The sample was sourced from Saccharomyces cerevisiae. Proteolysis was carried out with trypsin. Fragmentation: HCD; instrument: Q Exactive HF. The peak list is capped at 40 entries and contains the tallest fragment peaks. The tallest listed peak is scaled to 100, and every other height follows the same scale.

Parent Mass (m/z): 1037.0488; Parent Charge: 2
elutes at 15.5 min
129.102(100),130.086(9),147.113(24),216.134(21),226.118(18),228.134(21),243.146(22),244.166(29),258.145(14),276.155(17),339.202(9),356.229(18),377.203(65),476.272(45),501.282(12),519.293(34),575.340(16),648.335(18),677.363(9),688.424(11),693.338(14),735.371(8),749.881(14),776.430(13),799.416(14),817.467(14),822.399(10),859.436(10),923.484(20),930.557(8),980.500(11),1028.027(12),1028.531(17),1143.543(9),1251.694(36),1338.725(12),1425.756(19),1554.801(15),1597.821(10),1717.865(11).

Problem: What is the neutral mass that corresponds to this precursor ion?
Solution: 2072.083 Da, which is the difference m/z − 1.00728 multiplied by 2.

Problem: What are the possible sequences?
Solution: INKYESSPSHIELVVTEK
Estimated probability: 0.99
Lower-ranked matches: -

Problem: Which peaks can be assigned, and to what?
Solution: y1 147.11; y2 276.16; y3 377.20; y4 476.27; y5 575.34; y6 688.42; y7 817.47; y8 930.56; y11 1251.69; y12 1338.73; y13 1425.76; y14 1554.80; y15 1717.87; y15^2+ 859.44; y16^2+ 923.48; y17^2+ 980.50; b2 228.13; b3 356.23; b4 519.29; b5 648.34; b6 735.37; b7 822.40; b10 1143.54; b12^2+ 693.34; b13^2+ 749.88; b14 1597.82; b14^2+ 799.42; y1-18 129.10; y1-17 130.09; y2-18 258.15; b3-17 339.20; b4-18 501.28; prec-17^2+ 1028.53; internal NK 243.15; internal PSHIEL 677.36

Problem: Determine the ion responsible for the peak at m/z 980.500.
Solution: At m/z 980.500 the ion is y17^2+, which denotes the last 17 residues (NKYESSPSHIELVVTEK), charge 2+.

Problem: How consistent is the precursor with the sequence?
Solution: With a calculated m/z of 1037.0468, the error comes to +2.0 ppm.

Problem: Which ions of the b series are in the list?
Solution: b2, b3, b4, b5, b6, b7, b10, b12, b13 and b14.